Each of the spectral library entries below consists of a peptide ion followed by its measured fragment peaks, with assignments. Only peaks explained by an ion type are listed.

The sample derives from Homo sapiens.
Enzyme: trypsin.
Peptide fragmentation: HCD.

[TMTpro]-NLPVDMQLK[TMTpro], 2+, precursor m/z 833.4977
305.215	266	intact tag
312.155	116	PVD internal
391.263	100	a1
419.258	999	b1
451.321	569	y1
504.347	320	a2
532.342	633	b2
564.404	272	y2
571.252	72	PVDMQ internal
675.438	80	y3-NH3
692.463	144	y3
728.462	114	b4
823.502	213	y4
843.489	333	b5
844.492	361	b5+i
938.535	155	y5
974.525	70	b6
1134.649	182	y7
Estimated probability: 0.99

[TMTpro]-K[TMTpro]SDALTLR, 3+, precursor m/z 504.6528
112.087	85	immonium R-NH3
158.092	125	y1-NH3
175.119	780	y1
271.176	88	y2-NH3
288.203	83	y2
305.215	76	intact tag
372.224	62	y3-NH3
389.250	68	y3
470.293	355	b3^2
502.332	56	y4
562.353	297	b5^2
573.370	999	y5
603.872	122	b6-H2O^2
612.877	176	b6^2
688.395	64	y6
775.430	145	y7
Estimated probability: 0.99

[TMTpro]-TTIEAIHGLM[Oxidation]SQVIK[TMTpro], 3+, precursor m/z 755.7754
110.071	999	immonium H
195.087	151	HG internal
216.098	42	SQ internal
305.216	92	intact tag
308.171	81	IHG internal
406.262	73	b1
451.321	579	y1
507.310	104	b2
535.812	247	b7^2
564.322	550	b8^2
564.405	518	y2
592.400	42	a3
620.396	147	b3
620.865	191	b9^2
634.887	75	y9-CH4SO^2
663.473	273	y3
666.886	72	y9^2
694.383	89	b10^2
734.444	42	prec-CH4SO^3
734.775	63	prec-CH4SO^3+i
737.901	47	b11^2
749.437	451	b4
774.509	67	y4-NH3
791.533	112	y4
792.922	65	b12-H2O^2
801.925	84	b12^2
820.474	972	b5
851.461	39	b13^2
878.563	238	y5
905.564	81	a6
933.558	760	b6
961.601	183	y6-CH4SO
1025.594	65	y6
1042.623	38	a7
1070.615	80	b7
1074.685	58	y7-CH4SO
1127.639	41	b8
1131.708	160	y8-CH4SO
1195.708	49	y8
1268.766	65	y9-CH4SO
Estimated probability: 0.99

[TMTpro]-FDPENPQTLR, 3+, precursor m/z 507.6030
120.081	137	immonium F
158.092	113	y1-NH3
175.119	443	y1
271.176	75	y2-NH3
288.203	338	y2
305.215	315	intact tag
307.684	117	y5^2
389.250	135	y3
424.289	286	a1
452.283	999	b1
500.280	83	y4-NH3
517.308	163	y4
567.311	841	b2
614.360	491	y5
664.364	59	b3
728.405	192	y6
765.409	54	a4
793.407	98	b4
Estimated probability: 0.90